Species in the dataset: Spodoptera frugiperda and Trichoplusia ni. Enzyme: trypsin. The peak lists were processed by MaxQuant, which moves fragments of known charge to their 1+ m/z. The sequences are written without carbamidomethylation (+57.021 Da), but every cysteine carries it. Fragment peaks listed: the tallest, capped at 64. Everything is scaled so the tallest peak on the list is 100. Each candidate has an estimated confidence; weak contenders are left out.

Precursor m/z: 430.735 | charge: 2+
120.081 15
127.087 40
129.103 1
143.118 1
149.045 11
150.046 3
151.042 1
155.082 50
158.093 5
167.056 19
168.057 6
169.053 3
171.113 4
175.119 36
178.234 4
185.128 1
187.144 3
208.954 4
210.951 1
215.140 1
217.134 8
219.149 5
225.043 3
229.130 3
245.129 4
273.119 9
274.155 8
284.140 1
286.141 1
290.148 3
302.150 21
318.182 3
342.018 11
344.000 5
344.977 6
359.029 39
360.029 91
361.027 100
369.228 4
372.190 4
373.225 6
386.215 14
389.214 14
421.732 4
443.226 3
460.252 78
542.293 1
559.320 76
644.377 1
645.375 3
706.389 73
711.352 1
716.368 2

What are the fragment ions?
175.119	y1
290.148	y2
389.214	y3
460.252	y4
559.320	y5
706.389	y6
155.082	b2
302.150	b3
158.093	y1-NH3
273.119	y2-NH3
372.190	y3-NH3
443.226	y4-NH3
542.293	y5-NH3
284.140	b3-H2O
127.087	a2
274.155	a3
421.732	p-H2O++
143.118	int(VA-CO)
171.113	int(VA)
217.134	int(PF-CO)
245.129	int(PF)
286.141	int(AVD)
318.182	int(FVA)
120.081	immonium F

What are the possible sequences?
GPFVAVDR
How sure: high